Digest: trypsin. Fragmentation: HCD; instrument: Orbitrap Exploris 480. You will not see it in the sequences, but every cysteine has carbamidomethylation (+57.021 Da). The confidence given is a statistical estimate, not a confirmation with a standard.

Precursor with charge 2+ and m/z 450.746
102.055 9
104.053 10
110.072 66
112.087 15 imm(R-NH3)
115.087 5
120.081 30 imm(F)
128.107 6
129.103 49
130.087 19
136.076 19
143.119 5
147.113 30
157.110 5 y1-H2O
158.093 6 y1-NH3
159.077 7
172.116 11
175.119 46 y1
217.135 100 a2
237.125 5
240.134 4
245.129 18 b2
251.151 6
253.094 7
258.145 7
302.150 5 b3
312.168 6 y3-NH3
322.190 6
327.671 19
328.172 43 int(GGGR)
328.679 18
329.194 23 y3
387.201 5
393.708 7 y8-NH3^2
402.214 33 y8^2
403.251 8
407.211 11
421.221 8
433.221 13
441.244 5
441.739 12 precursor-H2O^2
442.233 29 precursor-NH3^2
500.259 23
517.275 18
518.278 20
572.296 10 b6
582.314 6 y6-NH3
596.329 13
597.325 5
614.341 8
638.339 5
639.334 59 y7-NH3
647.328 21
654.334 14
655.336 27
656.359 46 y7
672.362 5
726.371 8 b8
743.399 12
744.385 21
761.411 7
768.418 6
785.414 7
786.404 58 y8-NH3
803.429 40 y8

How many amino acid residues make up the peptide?
It contains 9 residues.

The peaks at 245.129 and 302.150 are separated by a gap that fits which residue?
A gap of 57.021 fits glycine (G), residue mass 57.021.

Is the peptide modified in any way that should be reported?
No, there is none to report.

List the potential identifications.
PFGGGRPGR (confident)

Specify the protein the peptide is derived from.
Small ribosomal subunit protein uS4 (RpS9, Q5UAN5), residues 165 to 173.

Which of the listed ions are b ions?
b2, b3, b6 and b8.

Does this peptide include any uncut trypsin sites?
Zero missed sites.